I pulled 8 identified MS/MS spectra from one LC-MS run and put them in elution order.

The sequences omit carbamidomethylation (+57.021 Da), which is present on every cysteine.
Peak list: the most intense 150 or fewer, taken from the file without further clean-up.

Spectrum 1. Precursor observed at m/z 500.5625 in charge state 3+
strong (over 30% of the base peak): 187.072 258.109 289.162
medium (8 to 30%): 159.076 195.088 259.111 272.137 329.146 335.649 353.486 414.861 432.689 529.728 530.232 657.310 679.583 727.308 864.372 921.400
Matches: {"ADAAIHGHGHEDNR": "high, 99%"}
Identified fragments:
| m/z | ion |
|---|---|
| 159.076 | a2 |
| 187.072 | b2 |
| 195.088 | int HG |
| 258.109 | b3 |
| 259.111 | b3 isotope |
| 272.137 | y2-NH3 |
| 289.162 | y2 |
| 329.146 | b4 |
| 335.649 | y5^2+ |
| 414.861 | y11^3+ |
| 432.689 | y7^2+ |
| 529.728 | y9^2+ |
| 530.232 | y9^2+ isotope |
| 657.310 | y12^2+ |
| 727.308 | y6 |
| 864.372 | y7 |
| 921.400 | y8 |

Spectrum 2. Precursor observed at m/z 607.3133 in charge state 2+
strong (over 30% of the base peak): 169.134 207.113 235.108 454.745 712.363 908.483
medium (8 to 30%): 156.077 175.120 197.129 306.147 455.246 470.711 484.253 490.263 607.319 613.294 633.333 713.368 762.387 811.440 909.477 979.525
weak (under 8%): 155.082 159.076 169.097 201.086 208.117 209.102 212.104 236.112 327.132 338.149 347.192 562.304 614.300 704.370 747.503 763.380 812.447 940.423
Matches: {"AYAPVVEHAEK": "high, 99%"}
Identified fragments:
| m/z | ion |
|---|---|
| 169.097 | int AP |
| 169.134 | int PV-CO |
| 197.129 | int PV |
| 201.086 | int AE |
| 207.113 | a2 |
| 208.117 | a2 isotope |
| 209.102 | int HA |
| 235.108 | b2 |
| 236.112 | b2 isotope |
| 306.147 | b3 |
| 338.149 | int EHA |
| 347.192 | y3 |
| 454.745 | y8^2+ |
| 455.246 | y8^2+ isotope |
| 484.253 | y4 |
| 490.263 | y9^2+ |
| 613.294 | y5 |
| 614.300 | y5 isotope |
| 633.333 | int PVVEHA |
| 712.363 | y6 |
| 713.368 | y6 isotope |
| 811.440 | y7 |
| 812.447 | y7 isotope |
| 908.483 | y8 |
| 979.525 | y9 |

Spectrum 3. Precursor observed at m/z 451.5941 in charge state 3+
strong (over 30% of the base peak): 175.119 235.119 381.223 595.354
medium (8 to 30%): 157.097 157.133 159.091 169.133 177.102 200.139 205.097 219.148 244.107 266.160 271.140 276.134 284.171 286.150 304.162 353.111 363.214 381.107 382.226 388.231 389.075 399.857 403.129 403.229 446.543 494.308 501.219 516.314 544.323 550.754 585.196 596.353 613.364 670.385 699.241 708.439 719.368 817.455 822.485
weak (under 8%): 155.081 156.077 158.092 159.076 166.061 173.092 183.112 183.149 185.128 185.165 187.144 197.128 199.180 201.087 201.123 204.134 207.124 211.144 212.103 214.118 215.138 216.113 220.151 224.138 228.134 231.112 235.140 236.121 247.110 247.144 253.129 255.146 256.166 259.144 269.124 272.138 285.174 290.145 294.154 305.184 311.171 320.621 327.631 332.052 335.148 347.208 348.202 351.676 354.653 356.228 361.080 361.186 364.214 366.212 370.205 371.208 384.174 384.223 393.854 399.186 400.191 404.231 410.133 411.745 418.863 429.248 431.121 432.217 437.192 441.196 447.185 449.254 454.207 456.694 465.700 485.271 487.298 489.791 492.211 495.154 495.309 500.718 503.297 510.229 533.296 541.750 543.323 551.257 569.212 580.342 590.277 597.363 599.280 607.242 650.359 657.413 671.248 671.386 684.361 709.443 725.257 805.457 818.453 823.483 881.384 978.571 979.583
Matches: {"AGFVGVNITIPHK": "high, 99%"}
Identified fragments:
| m/z | ion |
|---|---|
| 256.166 | int VGV |
| 266.160 | y2-H2O |
| 271.140 | int GVN |
| 276.134 | b3 |
| 284.171 | y2 |
| 285.174 | y2 isotope |
| 348.202 | int IPH |
| 361.186 | int GFVG |
| 363.214 | y3-H2O |
| 364.214 | y3-H2O isotope |
| 370.205 | int VGVN |
| 381.223 | y3 |
| 382.226 | y3 isotope |
| 384.223 | int GVNI |
| 403.229 | y7-NH3^2+ |
| 411.745 | y7^2+ |
| 489.791 | y9^2+ |
| 494.308 | y4 |
| 495.309 | y4 isotope |
| 595.354 | y5 |
| 596.353 | y5 isotope |
| 708.439 | y6 |
| 709.443 | y6 isotope |
| 805.457 | y7-NH3 |
| 822.485 | y7 |
| 823.483 | y7 isotope |
| 978.571 | y9 |
| 979.583 | y9 isotope |

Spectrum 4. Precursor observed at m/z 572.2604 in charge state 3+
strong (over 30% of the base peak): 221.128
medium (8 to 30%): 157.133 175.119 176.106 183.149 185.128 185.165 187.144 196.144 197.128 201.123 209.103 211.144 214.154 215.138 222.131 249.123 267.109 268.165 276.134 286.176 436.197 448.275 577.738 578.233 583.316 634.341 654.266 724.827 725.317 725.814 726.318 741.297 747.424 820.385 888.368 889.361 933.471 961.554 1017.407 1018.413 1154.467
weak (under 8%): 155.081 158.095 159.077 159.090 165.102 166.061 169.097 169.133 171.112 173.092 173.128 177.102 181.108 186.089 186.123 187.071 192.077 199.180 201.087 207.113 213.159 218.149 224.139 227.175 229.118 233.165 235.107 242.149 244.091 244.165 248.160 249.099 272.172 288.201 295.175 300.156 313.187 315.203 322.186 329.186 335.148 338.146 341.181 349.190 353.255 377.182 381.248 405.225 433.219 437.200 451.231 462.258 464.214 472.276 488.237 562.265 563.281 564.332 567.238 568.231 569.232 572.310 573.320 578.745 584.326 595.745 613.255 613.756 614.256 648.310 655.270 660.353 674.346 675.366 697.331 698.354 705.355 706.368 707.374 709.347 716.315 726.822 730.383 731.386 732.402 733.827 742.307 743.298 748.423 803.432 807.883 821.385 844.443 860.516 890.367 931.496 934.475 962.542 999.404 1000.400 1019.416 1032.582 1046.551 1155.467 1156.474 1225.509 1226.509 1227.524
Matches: {"TFQIAHEFSSMTCR": "high, 99%"}
Identified fragments:
| m/z | ion |
|---|---|
| 158.095 | y1-NH3 |
| 175.119 | y1 |
| 221.128 | a2 |
| 222.131 | a2 isotope |
| 249.123 | b2 |
| 313.187 | int QIA |
| 322.186 | int IAH |
| 335.148 | y2 |
| 338.146 | int AHE |
| 349.190 | a3 |
| 377.182 | b3 |
| 436.197 | y3 |
| 437.200 | y3 isotope |
| 451.231 | int IAHE |
| 567.238 | y4 |
| 569.232 | y9-NH3^2+ |
| 577.738 | y9^2+ |
| 613.255 | y10^2+ |
| 613.756 | y10^2+ isotope |
| 614.256 | y10^2+ 2nd isotope |
| 654.266 | y5 |
| 655.270 | y5 isotope |
| 698.354 | b6 |
| 724.827 | y12-H2O^2+ |
| 725.317 | y12-NH3^2+ |
| 725.814 | y12-NH3^2+ isotope |
| 726.318 | y12-NH3^2+ 2nd isotope |
| 726.822 | y12-NH3^2+ 3rd isotope |
| 733.827 | y12^2+ |
| 741.297 | y6 |
| 742.307 | y6 isotope |
| 888.368 | y7 |
| 999.404 | y8-H2O |
| 1000.400 | y8-H2O isotope |
| 1017.407 | y8 |
| 1018.413 | y8 isotope |
| 1019.416 | y8 2nd isotope |
| 1154.467 | y9 |
| 1155.467 | y9 isotope |
| 1156.474 | y9 2nd isotope |
| 1225.509 | y10 |
| 1226.509 | y10 isotope |

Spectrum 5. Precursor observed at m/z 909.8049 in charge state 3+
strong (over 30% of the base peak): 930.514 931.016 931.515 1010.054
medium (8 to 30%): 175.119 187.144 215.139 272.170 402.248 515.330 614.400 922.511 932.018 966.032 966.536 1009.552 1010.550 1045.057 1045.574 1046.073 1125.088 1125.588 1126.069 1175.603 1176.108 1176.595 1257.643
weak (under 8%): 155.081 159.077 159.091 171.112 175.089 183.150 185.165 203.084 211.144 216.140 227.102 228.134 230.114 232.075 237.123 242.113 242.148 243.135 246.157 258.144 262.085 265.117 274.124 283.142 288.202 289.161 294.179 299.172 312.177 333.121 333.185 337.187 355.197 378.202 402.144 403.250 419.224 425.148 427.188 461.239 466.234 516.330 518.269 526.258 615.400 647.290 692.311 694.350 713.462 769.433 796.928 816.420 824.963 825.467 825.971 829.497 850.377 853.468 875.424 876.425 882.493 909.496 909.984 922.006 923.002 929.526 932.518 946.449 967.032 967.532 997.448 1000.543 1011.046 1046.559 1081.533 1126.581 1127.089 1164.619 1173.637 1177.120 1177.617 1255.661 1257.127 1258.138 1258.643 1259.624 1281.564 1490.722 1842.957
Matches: {"TLYTCASAPGGPSQGIGALRPPVFGPR": "fairly high, 90%"}
Identified fragments:
| m/z | ion |
|---|---|
| 155.081 | int PG |
| 159.077 | int AS |
| 171.112 | int GI |
| 175.119 | y1 |
| 187.144 | a2 |
| 215.139 | b2 |
| 216.140 | b2 isotope |
| 228.134 | int GIG |
| 230.114 | int ASA |
| 232.075 | int CA |
| 237.123 | int YT-CO |
| 242.113 | int GPS |
| 242.148 | int IGA |
| 262.085 | int TC |
| 265.117 | int YT |
| 272.170 | y2 |
| 283.142 | int APGG |
| 294.179 | int PPV |
| 299.172 | int QGI |
| 333.121 | int TCA |
| 378.202 | b3 |
| 425.148 | int YTC |
| 461.239 | b4-H2O |
| 692.311 | b6-H2O |
| 769.433 | y7 |
| 824.963 | y16^2+ |
| 825.467 | y16^2+ isotope |
| 825.971 | y16^2+ 2nd isotope |
| 850.377 | b8-H2O |
| 853.468 | y17^2+ |
| 922.006 | y19-NH3^2+ |
| 922.511 | y19-NH3^2+ isotope |
| 930.514 | y19^2+ |
| 931.016 | y19^2+ isotope |
| 931.515 | y19^2+ 2nd isotope |
| 932.018 | y19^2+ 3rd isotope |
| 966.032 | y20^2+ |
| 966.536 | y20^2+ isotope |
| 967.032 | y20^2+ 2nd isotope |
| 967.532 | y20^2+ 3rd isotope |
| 1000.543 | y21-H2O^2+ |
| 1009.552 | y21^2+ |
| 1010.054 | y21^2+ isotope |
| 1010.550 | y21^2+ 2nd isotope |
| 1011.046 | y21^2+ 3rd isotope |
| 1045.057 | y22^2+ |
| 1125.088 | y23^2+ |
| 1125.588 | y23^2+ isotope |
| 1175.603 | y24^2+ |
| 1176.108 | y24^2+ isotope |
| 1257.127 | y25^2+ |
Likely co-fragmented peptide: GGASSGVFAGLNCGSGSSDQTDVVILNR, charge 3, m/z 909.09; its peaks: y2 289.161, y3 402.248, y4 515.330, y5 614.400, y6 713.462

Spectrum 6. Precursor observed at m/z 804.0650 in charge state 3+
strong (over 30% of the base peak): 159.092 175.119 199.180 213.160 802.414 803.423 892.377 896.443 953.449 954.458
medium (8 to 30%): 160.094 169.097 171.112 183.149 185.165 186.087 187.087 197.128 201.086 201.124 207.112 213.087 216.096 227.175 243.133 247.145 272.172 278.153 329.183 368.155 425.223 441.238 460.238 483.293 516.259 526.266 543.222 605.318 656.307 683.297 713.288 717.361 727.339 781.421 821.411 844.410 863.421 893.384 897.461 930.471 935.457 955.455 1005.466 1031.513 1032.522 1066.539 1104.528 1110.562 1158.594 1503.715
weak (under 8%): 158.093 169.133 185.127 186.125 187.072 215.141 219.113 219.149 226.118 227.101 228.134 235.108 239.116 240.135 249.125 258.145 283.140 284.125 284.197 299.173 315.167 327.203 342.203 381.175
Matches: {"FPTIEQQLSGGWLGGNAQTFMK": "fairly high, 90%"}
Identified fragments:
| m/z | ion |
|---|---|
| 159.092 | W immonium |
| 160.094 | W immonium isotope |
| 228.134 | int LGG |
| 240.135 | int LSG-H2O |
| 258.145 | int LSG |
| 278.153 | y2 |
| 315.167 | int LSGG |
| 329.183 | int QLS |
| 425.223 | y3 |
| 526.266 | y4 |
| 727.339 | y14^2+ |
| 821.411 | y7-H2O |
| 844.410 | b7 |
| 896.443 | y8 |
| 935.457 | y9-H2O |
| 953.449 | y9 |
| 954.458 | y9 isotope |
| 955.455 | y9 2nd isotope |
| 1066.539 | y10 |
| 1158.594 | b11 |

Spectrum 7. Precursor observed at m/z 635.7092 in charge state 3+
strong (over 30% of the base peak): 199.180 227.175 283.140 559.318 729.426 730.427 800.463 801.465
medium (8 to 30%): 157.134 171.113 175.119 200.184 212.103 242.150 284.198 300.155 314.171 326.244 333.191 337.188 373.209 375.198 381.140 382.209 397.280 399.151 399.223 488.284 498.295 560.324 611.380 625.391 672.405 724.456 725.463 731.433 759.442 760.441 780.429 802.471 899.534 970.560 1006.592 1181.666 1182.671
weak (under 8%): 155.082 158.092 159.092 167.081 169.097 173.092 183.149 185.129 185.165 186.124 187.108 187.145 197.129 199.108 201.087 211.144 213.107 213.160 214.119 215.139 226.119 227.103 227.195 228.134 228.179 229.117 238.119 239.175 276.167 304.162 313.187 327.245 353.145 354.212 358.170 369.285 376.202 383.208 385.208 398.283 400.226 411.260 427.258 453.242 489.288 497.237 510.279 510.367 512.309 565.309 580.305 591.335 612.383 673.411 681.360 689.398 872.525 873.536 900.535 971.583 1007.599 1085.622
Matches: {"LIVALDVPNAVAGLALAER": "high, 99%"}
Identified fragments:
| m/z | ion |
|---|---|
| 157.134 | int AL-CO |
| 158.092 | y1-NH3 |
| 171.113 | int VA |
| 173.092 | int AE-CO |
| 175.119 | y1 |
| 185.129 | int AL |
| 185.165 | int IV-CO |
| 197.129 | int VP |
| 199.180 | a2 |
| 200.184 | a2 isotope |
| 201.087 | int AE |
| 212.103 | int PN |
| 213.107 | int PN isotope |
| 213.160 | int IV |
| 227.175 | b2 |
| 228.134 | int VAG |
| 228.179 | b2 isotope |
| 229.117 | int LD |
| 242.150 | int AVA |
| 283.140 | int PNA |
| 284.198 | int IVA |
| 300.155 | int ALD |
| 304.162 | y2 |
| 313.187 | int AGLA |
| 314.171 | int LAE |
| 326.244 | b3 |
| 327.245 | b3 isotope |
| 358.170 | y3-NH3 |
| 369.285 | a4 |
| 375.198 | y3 |
| 376.202 | y3 isotope |
| 382.209 | int VPNA |
| 385.208 | int ALAE |
| 397.280 | b4 |
| 398.283 | b4 isotope |
| 399.223 | int VALD |
| 400.226 | int VALD isotope |
| 453.242 | int PNAVA |
| 488.284 | y4 |
| 489.288 | y4 isotope |
| 510.367 | b5 |
| 559.318 | y5 |
| 560.324 | y17^3+ |
| 591.335 | y12^2+ |
| 625.391 | b6 |
| 672.405 | y6 |
| 673.411 | y6 isotope |
| 724.456 | b7 |
| 725.463 | b7 isotope |
| 729.426 | y7 |
| 730.427 | y7 isotope |
| 731.433 | y7 2nd isotope |
| 800.463 | y8 |
| 801.465 | y8 isotope |
| 802.471 | y8 2nd isotope |
| 899.534 | y9 |
| 900.535 | y9 isotope |
| 970.560 | y10 |
| 1006.592 | b10 |
| 1007.599 | b10 isotope |
| 1181.666 | y12 |
| 1182.671 | y12 isotope |

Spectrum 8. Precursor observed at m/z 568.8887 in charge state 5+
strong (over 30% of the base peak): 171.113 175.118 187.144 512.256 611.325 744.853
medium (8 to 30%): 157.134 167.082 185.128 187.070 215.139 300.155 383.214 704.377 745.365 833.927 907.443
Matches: {"GIEMVKPGNTFGDIGHAIQTYVEAHR": "fairly high, 90%"}
Identified fragments:
| m/z | ion |
|---|---|
| 157.134 | int AI-CO |
| 171.113 | b2 |
| 175.118 | y1 |
| 185.128 | int AI |
| 300.155 | b3 |
| 383.214 | y3 |
| 512.256 | y4 |
| 611.325 | y5 |
| 907.443 | y16^2+ |

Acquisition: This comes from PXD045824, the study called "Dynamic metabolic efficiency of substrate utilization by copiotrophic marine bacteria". Organisms in this study: Alteromonas macleodii and Ruegeria pomeroyi DSS-3. Peptides were generated by digestion with trypsin. Instrument used: Orbitrap Fusion.